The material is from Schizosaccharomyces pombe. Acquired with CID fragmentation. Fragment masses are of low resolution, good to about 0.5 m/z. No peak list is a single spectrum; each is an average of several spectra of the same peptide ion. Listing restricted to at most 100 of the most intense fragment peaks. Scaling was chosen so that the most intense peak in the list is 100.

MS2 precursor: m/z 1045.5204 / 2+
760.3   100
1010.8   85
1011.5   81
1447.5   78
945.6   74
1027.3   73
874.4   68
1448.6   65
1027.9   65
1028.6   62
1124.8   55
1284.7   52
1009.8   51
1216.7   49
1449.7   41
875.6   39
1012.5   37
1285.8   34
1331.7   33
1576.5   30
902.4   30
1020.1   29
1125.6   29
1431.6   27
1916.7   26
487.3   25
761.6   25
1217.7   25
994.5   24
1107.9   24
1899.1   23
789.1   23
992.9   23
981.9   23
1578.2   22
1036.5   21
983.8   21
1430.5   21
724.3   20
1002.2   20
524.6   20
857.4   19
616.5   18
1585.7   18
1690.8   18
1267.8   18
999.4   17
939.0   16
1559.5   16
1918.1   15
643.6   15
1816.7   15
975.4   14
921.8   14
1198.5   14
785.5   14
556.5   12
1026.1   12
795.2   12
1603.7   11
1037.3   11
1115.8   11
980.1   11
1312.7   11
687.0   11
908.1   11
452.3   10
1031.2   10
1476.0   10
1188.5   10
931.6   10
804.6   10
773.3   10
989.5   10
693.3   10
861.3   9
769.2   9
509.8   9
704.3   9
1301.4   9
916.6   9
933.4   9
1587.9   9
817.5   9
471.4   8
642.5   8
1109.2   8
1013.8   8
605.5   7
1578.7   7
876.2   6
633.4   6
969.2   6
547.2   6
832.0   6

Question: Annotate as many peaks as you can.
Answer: 487.3 is y4 | 616.5 is y5 +E | 760.3 is y7 +GS | 874.4 is y8 +N | 1011.5 is y9 +H | 1124.8 is y10 +L | 1284.7 is y11 +C[+57.0215] | 1447.5 is y12 +Y | 724.3 is y12++ | 1576.5 is y13 +E | 789.1 is y13++ | 945.6 is y16++ +SLL | 1002.2 is y17++ +L | 643.6 is b6 | 1216.7 is b10 | 1603.7 is b14 | 1816.7 is b16 +NV | 857.4 is y8-NH3 | 994.5 is y9-NH3 | 1198.5 is b10-H2O | 1312.7 is b11-H2O | 1585.7 is b14-H2O | 1036.5 is precursor-H2O++ | 875.6 is y8 M+1 | 1012.5 is y9 M+1 | 1217.7 is b10 M+1 | 1285.8 is y11 M+1 | 1448.6 is y12 M+1

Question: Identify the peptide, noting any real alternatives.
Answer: SLSLLEYC[+57.0215]LHNGSENVVR
Certainty: very high

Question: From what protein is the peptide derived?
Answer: Epsin-1 (ent1, O74423), residues 75 to 92.

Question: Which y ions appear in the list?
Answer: y4, y5, y7, y8, y9, y10, y11, y12, y13, y16 and y17.

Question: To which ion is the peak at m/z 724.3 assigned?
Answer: What appears at m/z 724.3 is y12++, namely the last 12 residues (YCLHNGSENVVR), charge 2+.

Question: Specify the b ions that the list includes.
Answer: b6, b10, b14 and b16.